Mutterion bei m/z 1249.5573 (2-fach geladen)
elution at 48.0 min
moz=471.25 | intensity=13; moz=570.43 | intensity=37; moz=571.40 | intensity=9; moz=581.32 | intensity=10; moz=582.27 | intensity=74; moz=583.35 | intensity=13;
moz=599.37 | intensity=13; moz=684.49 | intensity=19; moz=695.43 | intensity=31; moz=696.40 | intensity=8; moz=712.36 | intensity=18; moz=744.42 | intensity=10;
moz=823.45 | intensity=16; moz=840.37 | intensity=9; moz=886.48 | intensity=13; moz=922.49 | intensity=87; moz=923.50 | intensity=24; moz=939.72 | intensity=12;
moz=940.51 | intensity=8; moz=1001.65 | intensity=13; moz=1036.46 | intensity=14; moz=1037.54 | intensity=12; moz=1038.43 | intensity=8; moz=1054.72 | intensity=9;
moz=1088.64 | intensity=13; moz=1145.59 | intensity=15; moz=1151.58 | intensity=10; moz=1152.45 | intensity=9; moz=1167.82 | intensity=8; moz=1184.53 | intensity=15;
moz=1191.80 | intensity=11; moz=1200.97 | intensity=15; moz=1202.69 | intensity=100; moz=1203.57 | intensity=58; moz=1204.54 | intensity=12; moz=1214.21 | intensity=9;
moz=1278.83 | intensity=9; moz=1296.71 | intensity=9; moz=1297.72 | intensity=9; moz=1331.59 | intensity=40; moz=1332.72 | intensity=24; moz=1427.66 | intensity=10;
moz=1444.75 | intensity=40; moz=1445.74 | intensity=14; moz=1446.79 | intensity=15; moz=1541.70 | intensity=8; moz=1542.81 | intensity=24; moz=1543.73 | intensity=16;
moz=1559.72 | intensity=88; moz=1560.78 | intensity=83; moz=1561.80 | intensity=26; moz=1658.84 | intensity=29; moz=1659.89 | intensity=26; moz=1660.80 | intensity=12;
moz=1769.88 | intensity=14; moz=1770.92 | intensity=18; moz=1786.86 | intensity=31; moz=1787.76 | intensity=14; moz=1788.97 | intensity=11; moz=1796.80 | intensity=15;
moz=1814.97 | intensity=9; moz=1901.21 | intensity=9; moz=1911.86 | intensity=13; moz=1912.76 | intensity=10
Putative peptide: QLNY(+79.97)IQVDLEGGSDSDNPQTPK
Chance of being right: 99%
PTMs: phosphorylation on Y4
Molecular formula: C102H161N28O43P
Calculated monoisotopic mass: 2497.1010 Da
Precursor error: -0.4 ppm
Explained intensity: 78%
From protein: Fibroblast growth factor receptor substrate 2 (FRS2, Q8WU20)
Neutral mass: 2497.100 Da
Order not fixed by the main ion series: Q1-Y4, S15-D16, P18-K22
Fragment matches: y5 at 570.43 | y6 at 684.49 | y8 at 886.48 | y9 at 1001.65 | y10 at 1088.64 | y11 at 1145.59 | y12 at 1202.69 | y13 at 1331.59 | y14 at 1444.75 | y15 at 1559.72 | y16 at 1658.84 | y17 at 1786.86 | b4 at 599.37 | b5 at 712.36 | b6 at 840.37 | b10 at 1296.71 | b16 at 1814.97 | y15-18 at 1541.70 | y17-17 at 1769.88 | b4-18 at 581.32 | b4-17 at 582.27 | b5-17 at 695.43 | b6-17 at 823.45 | b7-17 at 922.49 | b8-18 at 1036.46 | b16-18 at 1796.80 | b17-17 at 1911.86 | y5 M+1 at 571.40 | b4-17 M+1 at 583.35 | b5-17 M+1 at 696.40 | b7-17 M+1 at 923.50 | y12 M+1 at 1203.57 | y13 M+1 at 1332.72 | y14 M+1 at 1445.74 | y15 M+1 at 1560.78 | y16 M+1 at 1659.89 | y17-17 M+1 at 1770.92 | y17 M+1 at 1787.76 | b17-17 M+1 at 1912.76

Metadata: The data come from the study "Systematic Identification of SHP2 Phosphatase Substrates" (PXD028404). Species: Homo sapiens. EGF-stimulated HEK293 cells; tryptic digestion; phosphopeptides enriched by PolyMAC after immunoprecipitation, or by PT66 pY antibody plus PolyMAC for global analysis; LC-MS/MS on LTQ Orbitrap Velos; Proteome Discoverer 2.2. Sample conditions: strain: HEK293 SHP2 knockout; material: cells; genotype: SHP2 C459S/D425A substrate-trapping mutant; treatment: EGF; extract: global, PT66 phosphotyrosine antibody and PolyMAC enrichment. The proteins underwent trypsin digestion. The mass spectrometer used was LTQ Orbitrap Velos, with CID as the fragmentation method. Expect fragment mass errors of up to 0.5 m/z.